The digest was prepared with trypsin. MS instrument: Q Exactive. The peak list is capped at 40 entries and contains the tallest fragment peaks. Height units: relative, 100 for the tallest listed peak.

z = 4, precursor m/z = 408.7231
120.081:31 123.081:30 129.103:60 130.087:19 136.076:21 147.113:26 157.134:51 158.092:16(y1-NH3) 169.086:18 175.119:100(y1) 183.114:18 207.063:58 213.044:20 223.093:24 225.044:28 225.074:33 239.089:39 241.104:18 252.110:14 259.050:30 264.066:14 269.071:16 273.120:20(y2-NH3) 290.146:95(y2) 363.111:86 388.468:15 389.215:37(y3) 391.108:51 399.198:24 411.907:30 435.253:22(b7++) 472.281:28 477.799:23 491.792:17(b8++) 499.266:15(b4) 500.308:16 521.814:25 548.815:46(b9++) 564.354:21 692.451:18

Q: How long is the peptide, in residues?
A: A total of 13 residues.

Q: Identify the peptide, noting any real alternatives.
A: QVRDRLTINM(+15.99)VDR, confident, 99%